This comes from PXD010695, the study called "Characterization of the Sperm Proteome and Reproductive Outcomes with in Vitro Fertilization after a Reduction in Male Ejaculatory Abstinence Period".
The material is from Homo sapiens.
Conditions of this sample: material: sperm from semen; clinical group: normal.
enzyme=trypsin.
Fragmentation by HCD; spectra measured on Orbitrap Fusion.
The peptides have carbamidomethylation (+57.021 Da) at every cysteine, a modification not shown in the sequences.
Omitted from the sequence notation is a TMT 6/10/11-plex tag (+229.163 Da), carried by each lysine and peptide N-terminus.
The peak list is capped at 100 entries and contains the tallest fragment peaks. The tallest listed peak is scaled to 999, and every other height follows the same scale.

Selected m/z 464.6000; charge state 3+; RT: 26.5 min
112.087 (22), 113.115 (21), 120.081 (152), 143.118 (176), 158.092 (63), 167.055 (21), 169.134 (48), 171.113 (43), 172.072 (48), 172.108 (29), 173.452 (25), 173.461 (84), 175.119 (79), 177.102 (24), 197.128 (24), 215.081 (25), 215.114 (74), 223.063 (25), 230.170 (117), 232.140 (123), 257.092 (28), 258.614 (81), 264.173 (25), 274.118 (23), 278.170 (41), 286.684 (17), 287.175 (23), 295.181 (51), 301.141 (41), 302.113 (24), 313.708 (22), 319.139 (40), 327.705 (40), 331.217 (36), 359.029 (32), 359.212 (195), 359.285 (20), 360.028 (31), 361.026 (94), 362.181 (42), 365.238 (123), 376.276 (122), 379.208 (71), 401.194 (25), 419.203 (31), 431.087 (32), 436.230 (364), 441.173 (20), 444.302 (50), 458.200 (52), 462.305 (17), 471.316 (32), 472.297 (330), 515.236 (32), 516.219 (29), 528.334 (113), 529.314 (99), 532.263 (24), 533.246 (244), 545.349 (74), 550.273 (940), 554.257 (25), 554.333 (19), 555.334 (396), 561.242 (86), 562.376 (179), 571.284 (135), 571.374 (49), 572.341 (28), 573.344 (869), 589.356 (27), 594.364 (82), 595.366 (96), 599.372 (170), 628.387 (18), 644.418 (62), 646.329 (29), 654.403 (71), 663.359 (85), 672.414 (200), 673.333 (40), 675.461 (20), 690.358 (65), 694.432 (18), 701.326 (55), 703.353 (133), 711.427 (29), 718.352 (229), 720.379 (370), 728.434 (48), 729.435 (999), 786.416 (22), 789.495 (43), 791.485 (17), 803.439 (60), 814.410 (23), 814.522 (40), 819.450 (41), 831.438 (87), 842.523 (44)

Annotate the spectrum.
y1 175.119
y2 232.140
y3 379.208
y4 436.230
y5 550.273
y6 663.359
y7 720.379
y8 819.450
b1 359.212
b2 472.297
b3 573.344
b4 672.414
b5 729.435
b6 842.523
y1-NH3 158.092
y2-NH3 215.114
y3-NH3 362.181
y4-NH3 419.203
y5-NH3 533.246
y6-NH3 646.329
y7-NH3 703.353
b3-H2O 555.334
b4-H2O 654.403
b5-H2O 711.427
a1 331.217
a2 444.302
a3 545.349
a4 644.418
a6 814.522
int GI-CO 143.118
int GI 171.113
int NG 172.072
int NGF 319.139
imm R-NH3 112.087
imm F 120.081
tag ion 230.170

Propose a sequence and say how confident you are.
ELTVGINGFGR (confidence 0.99)